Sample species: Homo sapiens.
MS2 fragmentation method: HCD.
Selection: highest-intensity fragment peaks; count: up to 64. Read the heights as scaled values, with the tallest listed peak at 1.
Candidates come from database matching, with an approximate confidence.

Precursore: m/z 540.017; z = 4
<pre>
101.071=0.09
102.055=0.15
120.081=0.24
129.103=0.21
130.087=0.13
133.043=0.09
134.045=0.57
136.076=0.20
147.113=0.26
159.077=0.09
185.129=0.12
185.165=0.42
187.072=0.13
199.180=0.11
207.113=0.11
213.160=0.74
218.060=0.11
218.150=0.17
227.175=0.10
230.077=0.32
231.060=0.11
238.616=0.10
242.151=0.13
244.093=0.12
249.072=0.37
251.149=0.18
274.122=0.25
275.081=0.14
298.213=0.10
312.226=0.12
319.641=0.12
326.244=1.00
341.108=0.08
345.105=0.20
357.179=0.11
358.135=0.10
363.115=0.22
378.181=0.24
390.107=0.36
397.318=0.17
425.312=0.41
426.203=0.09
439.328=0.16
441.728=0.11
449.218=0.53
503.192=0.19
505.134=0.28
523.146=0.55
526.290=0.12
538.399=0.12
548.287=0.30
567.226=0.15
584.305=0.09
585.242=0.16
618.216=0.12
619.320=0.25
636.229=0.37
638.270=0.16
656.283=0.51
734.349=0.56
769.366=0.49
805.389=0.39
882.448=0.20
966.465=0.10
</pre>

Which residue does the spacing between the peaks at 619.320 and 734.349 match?
A difference of 115.029 is observed; it matches aspartate (D), residue mass 115.027.

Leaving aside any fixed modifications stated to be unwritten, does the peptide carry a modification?
Yes: carbamidomethylation on C4 and carbamidomethylation on C18.

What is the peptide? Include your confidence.
HLSC[Carbamidomethyl]SALLQDNIADAVAC[Carbamidomethyl]AK
Reliability: secure

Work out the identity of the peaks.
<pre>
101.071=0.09 imm Q
102.055=0.15 n/a
120.081=0.24 n/a
129.103=0.21 y1-H2O
130.087=0.13 y1-NH3
133.043=0.09 imm C(cam)
134.045=0.57 n/a
136.076=0.20 n/a
147.113=0.26 y1
159.077=0.09 n/a
185.129=0.12 n/a
185.165=0.42 n/a
187.072=0.13 n/a
199.180=0.11 n/a
207.113=0.11 n/a
213.160=0.74 n/a
218.060=0.11 n/a
218.150=0.17 y2
227.175=0.10 n/a
230.077=0.32 n/a
231.060=0.11 n/a
238.616=0.10 n/a
242.151=0.13 AVA internal
244.093=0.12 n/a
249.072=0.37 n/a
251.149=0.18 b2
274.122=0.25 n/a
275.081=0.14 n/a
298.213=0.10 ALL internal
312.226=0.12 n/a
319.641=0.12 b6-H2O^2+
326.244=1.00 n/a
341.108=0.08 n/a
345.105=0.20 n/a
357.179=0.11 LQD internal
358.135=0.10 QDN internal
363.115=0.22 n/a
378.181=0.24 y3
390.107=0.36 n/a
397.318=0.17 n/a
425.312=0.41 n/a
426.203=0.09 n/a
439.328=0.16 n/a
441.728=0.11 b8^2+
449.218=0.53 y4
503.192=0.19 n/a
505.134=0.28 n/a
523.146=0.55 n/a
526.290=0.12 n/a
538.399=0.12 n/a
548.287=0.30 y5
567.226=0.15 n/a
584.305=0.09 n/a
585.242=0.16 b5
618.216=0.12 n/a
619.320=0.25 y6
636.229=0.37 n/a
638.270=0.16 b6-H2O
656.283=0.51 b6
734.349=0.56 y7
769.366=0.49 b7
805.389=0.39 y8
882.448=0.20 b8
966.465=0.10 n/a
</pre>

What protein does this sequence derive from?
Lysozyme C (LYZ, P61626), residues 96 to 115.